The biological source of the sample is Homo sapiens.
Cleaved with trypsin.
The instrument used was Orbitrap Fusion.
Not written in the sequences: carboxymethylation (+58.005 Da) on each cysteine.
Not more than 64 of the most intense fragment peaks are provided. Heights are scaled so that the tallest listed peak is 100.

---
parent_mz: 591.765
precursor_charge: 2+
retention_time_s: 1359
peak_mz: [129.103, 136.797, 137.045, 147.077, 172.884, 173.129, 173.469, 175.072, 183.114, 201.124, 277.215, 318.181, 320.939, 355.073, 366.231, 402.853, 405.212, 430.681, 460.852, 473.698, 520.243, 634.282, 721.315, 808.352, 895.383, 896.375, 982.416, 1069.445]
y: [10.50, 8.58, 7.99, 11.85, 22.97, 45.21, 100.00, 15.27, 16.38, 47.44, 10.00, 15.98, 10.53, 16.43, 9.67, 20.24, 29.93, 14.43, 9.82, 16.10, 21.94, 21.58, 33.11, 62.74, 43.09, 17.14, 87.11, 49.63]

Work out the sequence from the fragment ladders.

The uncharged mass of the precursor at m/z 591.765 (2+) is 1181.515 Da.

y series, C-terminal residue first, counted from water plus a proton (19.018):
y 318.181: +299.163 = possibly L/I + W (order not shown)
y 405.212: +87.031 = S
y 520.243: +115.031 = D
y 634.282: +114.039 = N
y 721.315: +87.033 = S
y 808.352: +87.037 = S
y 895.383: +87.031 = S
y 982.416: +87.033 = S
y 1069.445: +87.029 = S
From the end of the y ladder to the whole peptide (MH+): 113.08 = L/I

Sequence with mass gaps: LSSSSSNDS[gap 299.163]. Leu and Ile weigh the same, so both are written L.

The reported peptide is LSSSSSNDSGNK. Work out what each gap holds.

299.163 Da is GNK, whose residues add up to 299.159.
Its calculated mass is 1181.516 Da, and the precursor gives 1181.515.

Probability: 0.99
Ion assignments:
y1-H2O 129.103
internal SS-CO 147.077
a2 173.129
internal SS 175.072
b2-H2O 183.114
b2 201.124
y3 318.181
y4 405.212
y5 520.243
y6 634.282
y7 721.315
y8 808.352
y9 895.383
y10 982.416
y11 1069.445